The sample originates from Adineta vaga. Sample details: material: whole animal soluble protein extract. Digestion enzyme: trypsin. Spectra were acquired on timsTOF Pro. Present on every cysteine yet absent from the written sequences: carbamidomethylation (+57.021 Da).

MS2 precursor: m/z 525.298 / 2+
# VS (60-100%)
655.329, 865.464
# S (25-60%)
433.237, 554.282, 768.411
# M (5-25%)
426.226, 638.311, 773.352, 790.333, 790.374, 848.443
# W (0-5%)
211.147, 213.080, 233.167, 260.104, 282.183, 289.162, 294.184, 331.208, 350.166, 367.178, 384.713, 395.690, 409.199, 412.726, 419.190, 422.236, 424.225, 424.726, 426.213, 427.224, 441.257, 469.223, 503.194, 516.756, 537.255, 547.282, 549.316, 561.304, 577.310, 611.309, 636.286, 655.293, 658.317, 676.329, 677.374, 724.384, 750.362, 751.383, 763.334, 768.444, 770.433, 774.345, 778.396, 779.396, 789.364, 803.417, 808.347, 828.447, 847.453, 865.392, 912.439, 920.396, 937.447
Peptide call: ALPITQHNR (near certain)
Modified residues: none | Share of listed intensity explained: 71% | Bond coverage: 6 of 8 | Measured neutral mass: 1048.581 Da | Order taken from the database: A1-L2, N8-R9
Assigned peaks:
655.33: y5
865.46: y7
433.24: y7++
768.41: y6
554.28: y4
638.31: y5-NH3
426.23: y3
848.44: y7-NH3
577.31: internal-PITQH
409.20: y3-NH3
424.23: y7-H2O++
424.73: y7-NH3++
537.26: y4-NH3
847.45: y7-H2O
289.16: y2
211.15: internal-LP
384.71: y6++
282.18: b3
751.38: y6-NH3